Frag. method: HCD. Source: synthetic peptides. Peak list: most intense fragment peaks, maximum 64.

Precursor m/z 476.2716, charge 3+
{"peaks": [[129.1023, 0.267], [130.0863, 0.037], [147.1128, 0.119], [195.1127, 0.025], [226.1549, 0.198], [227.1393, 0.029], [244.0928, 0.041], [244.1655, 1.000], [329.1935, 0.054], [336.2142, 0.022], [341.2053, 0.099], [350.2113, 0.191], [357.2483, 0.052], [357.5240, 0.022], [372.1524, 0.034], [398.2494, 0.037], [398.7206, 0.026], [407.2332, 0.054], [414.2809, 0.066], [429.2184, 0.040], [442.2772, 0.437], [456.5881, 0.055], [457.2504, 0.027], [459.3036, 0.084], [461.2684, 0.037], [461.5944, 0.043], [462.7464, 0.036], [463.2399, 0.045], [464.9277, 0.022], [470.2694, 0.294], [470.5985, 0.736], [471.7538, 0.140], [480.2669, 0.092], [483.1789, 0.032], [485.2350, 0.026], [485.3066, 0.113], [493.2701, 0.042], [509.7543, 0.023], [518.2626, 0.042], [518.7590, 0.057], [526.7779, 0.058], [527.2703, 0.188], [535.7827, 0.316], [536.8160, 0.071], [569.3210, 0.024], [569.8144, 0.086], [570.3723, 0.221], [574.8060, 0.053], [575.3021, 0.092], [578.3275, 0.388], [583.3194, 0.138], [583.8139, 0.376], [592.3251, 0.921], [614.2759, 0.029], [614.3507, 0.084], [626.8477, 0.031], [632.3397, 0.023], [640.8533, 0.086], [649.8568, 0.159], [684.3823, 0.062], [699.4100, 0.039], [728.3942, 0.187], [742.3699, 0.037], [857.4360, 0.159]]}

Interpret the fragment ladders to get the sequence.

Neutral precursor mass: 1425.793 Da, from m/z 476.2716 at charge 3+.

For the y series, read from the C-terminus and start from water plus a proton (19.018):
y1 147.1128: +128.0950 = K
y2 244.1655: +97.0527 = P
y3 357.2483: +113.0828 = L/I
y4 485.3066: +128.0583 = Q
y5 614.3507: +129.0441 = E
y6 728.3942: +114.0435 = N
y7 857.4360: +129.0418 = E
From: last y ion; to: whole peptide (MH+); difference: 569.36 = a stretch of undetermined residues

The b ions, taken from the N-terminus, build up from a proton (1.007):
b 329.1935: +328.1862 = a stretch of undetermined residues
b 442.2772: +113.0837 = L/I
b 570.3723: +128.0951 = K
b 699.4100: +129.0377 = E

So far the sequence reads {328.1862}LKENEQLPK, with masses in place of the unread parts. Any L could be I.

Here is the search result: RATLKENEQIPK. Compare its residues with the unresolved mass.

328.1862: RAT, 328.186 by calculation
The whole peptide comes to 1425.794 Da, against 1425.793 measured.

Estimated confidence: high
Matched peaks: 147.1128 y1; 244.1655 y2; 357.2483 y3; 485.3066 y4; 614.3507 y5; 728.3942 y6; 857.4360 y7; 429.2184 y7(2+); 493.2701 y8(2+); 329.1935 b3; 442.2772 b4; 570.3723 b5; 699.4100 b6; 350.2113 b6(2+); 407.2332 b7(2+); 471.7538 b8(2+); 535.7827 b9(2+); 592.3251 b10(2+); 640.8533 b11(2+); 129.1023 y1-H2O; 130.0863 y1-NH3; 226.1549 y2-H2O; 227.1393 y2-NH3; 626.8477 y11-H2O(2+); 341.2053 b6-H2O(2+); 398.7206 b7-NH3(2+); 462.7464 b8-H2O(2+); 463.2399 b8-NH3(2+); 526.7779 b9-H2O(2+); 527.2703 b9-NH3(2+); 583.3194 b10-H2O(2+); 583.8139 b10-NH3(2+); 632.3397 b11-NH3(2+); 414.2809 a4; 470.2694 p-H2O(3+); 470.5985 p-NH3(3+); 244.0928 internal EN; 372.1524 internal NEQ; 485.2350 internal NEQI